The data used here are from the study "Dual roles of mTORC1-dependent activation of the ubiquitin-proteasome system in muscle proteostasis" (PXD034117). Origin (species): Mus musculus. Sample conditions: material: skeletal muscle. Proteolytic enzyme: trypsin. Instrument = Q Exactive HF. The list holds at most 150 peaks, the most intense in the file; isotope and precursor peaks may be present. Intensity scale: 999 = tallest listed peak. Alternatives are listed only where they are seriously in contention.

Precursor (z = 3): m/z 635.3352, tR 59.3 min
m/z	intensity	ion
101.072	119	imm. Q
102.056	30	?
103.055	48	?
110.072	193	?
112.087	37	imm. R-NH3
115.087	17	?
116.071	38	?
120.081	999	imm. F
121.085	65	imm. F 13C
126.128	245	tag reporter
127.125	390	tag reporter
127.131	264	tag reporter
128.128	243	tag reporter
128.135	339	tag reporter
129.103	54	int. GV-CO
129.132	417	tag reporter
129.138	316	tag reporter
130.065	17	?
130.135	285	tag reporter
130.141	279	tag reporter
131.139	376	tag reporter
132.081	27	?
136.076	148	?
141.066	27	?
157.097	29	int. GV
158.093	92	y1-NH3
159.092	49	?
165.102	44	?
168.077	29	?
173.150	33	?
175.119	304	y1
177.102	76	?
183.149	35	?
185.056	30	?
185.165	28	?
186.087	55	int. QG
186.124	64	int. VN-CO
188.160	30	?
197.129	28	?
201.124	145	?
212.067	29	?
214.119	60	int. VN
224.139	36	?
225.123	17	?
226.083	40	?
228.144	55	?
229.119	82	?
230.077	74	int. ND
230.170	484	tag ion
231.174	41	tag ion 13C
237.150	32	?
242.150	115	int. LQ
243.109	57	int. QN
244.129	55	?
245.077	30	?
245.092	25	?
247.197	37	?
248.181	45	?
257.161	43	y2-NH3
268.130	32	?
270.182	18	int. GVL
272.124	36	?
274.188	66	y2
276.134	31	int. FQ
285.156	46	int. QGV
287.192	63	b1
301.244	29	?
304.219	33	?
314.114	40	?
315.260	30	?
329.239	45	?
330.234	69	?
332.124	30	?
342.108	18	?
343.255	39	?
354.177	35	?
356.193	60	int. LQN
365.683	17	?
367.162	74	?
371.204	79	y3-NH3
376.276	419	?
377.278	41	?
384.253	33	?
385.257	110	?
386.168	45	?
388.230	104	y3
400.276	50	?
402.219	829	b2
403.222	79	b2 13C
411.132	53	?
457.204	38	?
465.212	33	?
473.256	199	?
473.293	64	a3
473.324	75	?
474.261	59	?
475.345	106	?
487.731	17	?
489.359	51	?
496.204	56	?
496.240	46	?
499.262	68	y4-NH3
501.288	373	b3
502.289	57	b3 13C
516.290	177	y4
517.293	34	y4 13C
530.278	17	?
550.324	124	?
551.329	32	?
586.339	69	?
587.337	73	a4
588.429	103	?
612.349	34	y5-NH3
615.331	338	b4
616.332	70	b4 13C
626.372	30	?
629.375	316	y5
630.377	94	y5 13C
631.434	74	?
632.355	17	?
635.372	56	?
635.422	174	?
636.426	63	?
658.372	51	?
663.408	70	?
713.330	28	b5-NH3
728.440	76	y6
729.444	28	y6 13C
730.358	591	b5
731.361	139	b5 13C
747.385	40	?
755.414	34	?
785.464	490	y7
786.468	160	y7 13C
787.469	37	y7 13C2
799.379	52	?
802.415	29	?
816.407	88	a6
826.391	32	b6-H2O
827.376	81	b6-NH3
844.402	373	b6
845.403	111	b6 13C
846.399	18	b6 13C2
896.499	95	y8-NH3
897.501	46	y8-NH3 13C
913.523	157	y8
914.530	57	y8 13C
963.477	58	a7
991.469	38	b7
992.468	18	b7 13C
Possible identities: {"(+229.16)-GDVNDNFQGVLQNVR": "very strong, 99%"}
PTMs: a TMT 6/10/11-plex tag on the N-terminus | Molecular formula: C78[13C]4H131N24[15N]O27 | Calculated mass: 1902.9751 Da | Intensity explained: 72% | Cleavages seen: 14 of 14 | Source protein: Thrombospondin-1 (Thbs1, P35441) | Taxon: Mus musculus | Precursor neutral mass: 1902.984 Da